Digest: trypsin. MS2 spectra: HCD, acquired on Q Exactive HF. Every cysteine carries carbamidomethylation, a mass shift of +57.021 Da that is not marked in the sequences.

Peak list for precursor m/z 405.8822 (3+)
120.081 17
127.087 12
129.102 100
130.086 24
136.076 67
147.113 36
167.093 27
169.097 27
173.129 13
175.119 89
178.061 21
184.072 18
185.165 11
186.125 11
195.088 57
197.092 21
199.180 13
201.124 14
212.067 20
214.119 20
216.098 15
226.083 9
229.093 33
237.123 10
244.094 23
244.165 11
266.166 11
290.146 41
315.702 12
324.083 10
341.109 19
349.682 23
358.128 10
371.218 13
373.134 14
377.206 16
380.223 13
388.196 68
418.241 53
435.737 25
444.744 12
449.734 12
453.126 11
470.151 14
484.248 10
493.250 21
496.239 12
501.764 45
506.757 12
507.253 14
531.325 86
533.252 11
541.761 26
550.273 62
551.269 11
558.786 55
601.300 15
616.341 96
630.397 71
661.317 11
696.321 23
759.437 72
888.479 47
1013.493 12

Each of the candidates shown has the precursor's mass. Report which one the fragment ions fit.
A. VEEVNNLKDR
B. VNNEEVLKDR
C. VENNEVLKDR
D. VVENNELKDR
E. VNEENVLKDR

VNNEEVLKDR, labeled B.

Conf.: secure
Fragment ions: y1+ at 175.119, a2+ at 186.125, b2-NH3+ at 197.092, b2+ at 214.119, int NE-CO at 216.098, int NE-H2O at 226.083, int NN at 229.093, int NE at 244.094, y4++ at 266.166, y2+ at 290.146, y5++ at 315.702, y6-H2O++ at 371.218, int NEE at 373.134, y6++ at 380.223, y3+ at 418.241, y7-H2O++ at 435.737, y7++ at 444.744, y8-NH3++ at 493.250, y8++ at 501.764, y4+ at 531.325, y9-NH3++ at 550.273, y9++ at 558.786, y5+ at 630.397, y6+ at 759.437, y7+ at 888.479